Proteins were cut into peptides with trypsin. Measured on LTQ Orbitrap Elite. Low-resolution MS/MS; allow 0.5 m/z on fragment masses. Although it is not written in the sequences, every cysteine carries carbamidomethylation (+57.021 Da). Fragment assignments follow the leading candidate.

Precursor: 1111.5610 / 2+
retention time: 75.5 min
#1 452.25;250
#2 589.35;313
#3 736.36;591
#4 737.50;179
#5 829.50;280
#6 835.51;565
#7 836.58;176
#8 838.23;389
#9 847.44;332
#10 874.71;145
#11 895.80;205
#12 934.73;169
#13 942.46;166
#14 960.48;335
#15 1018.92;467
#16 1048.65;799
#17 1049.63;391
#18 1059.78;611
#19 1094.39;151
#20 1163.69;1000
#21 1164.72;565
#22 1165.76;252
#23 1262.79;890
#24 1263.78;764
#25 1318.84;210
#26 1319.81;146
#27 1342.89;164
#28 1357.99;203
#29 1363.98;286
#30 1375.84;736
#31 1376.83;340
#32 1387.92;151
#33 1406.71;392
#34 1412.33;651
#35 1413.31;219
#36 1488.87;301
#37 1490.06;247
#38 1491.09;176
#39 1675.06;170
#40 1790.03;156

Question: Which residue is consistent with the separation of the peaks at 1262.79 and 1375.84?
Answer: The two peaks differ by 113.05; this matches leucine or isoleucine (L/I), residue mass 113.08.

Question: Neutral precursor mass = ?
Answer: Subtract 1.00728 from the m/z and multiply the result by 2: 2221.107 Da.

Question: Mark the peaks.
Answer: [(452.25, "y4"), (589.35, "y5"), (736.36, "y6"), (737.50, "y6 13C"), (829.50, "b8-H2O"), (835.51, "y7"), (836.58, "y7 13C"), (838.23, "y15++"), (847.44, "b8"), (895.80, "y16++"), (934.73, "y8"), (942.46, "b9-H2O"), (960.48, "b9"), (1018.92, "y18++"), (1048.65, "y9"), (1049.63, "y9 13C"), (1163.69, "y10"), (1164.72, "y10 13C"), (1262.79, "y11"), (1263.78, "y11 13C"), (1375.84, "y12"), (1376.83, "y12 13C"), (1387.92, "b13"), (1488.87, "y13"), (1490.06, "y13 13C"), (1675.06, "y15"), (1790.03, "y16")]

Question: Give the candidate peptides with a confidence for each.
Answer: {"ADFVDGELLVDNVVFHGTFK": 0.99}

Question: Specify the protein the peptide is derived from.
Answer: Mitochondrial glycoprotein-like protein (Tb07.21H15.310, Q57XS8), residues 248 to 267.

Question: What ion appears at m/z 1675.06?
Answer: Ion: y15. m/z: 1675.06. Corresponds to the last 15 residues (GELLVDNVVFHGTFK), charge 1+.